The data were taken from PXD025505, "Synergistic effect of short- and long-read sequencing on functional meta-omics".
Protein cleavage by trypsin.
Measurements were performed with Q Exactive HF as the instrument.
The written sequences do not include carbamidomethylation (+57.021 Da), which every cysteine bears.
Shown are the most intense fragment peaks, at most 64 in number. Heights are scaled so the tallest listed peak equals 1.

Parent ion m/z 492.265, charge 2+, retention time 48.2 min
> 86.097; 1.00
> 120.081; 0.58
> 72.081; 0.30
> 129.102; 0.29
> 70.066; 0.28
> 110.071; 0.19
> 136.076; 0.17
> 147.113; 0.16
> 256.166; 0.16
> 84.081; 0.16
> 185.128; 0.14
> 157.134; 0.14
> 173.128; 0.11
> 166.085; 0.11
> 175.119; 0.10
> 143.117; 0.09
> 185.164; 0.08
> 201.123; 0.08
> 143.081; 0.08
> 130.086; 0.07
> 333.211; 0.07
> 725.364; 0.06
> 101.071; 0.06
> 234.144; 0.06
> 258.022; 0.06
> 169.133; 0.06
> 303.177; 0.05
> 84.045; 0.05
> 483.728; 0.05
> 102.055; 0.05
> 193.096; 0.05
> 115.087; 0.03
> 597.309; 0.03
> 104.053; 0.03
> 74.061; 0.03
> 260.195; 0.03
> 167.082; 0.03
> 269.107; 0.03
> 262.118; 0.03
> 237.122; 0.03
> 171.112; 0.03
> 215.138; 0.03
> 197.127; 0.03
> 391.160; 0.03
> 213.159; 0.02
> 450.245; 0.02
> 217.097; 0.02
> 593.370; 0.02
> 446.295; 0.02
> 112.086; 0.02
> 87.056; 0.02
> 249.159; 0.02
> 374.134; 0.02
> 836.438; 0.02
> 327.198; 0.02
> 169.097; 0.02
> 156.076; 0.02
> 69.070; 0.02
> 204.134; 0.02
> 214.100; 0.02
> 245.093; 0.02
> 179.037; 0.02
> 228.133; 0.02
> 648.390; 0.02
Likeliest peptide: FNEFIVSK [near certain, 99%]
Elemental formula: C47H70N10O13; Matched intensity: 55%; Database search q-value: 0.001; Order not shown by the fragments: none
Explained peaks:
147.113,y1
234.144,y2
333.211,y3
446.295,y4
593.370,y5
836.438,y7
262.118,b2
391.160,b3
129.102,y1-H2O
130.086,y1-NH3
215.138,y4-NH3²⁺
245.093,b2-NH3
374.134,b3-NH3
185.164,internal IV-CO
213.159,internal IV
72.081,imm. V
84.045,imm. E-H2O
84.081,imm. K-NH3
86.097,imm. L/I
87.056,imm. N
102.055,imm. E
120.081,imm. F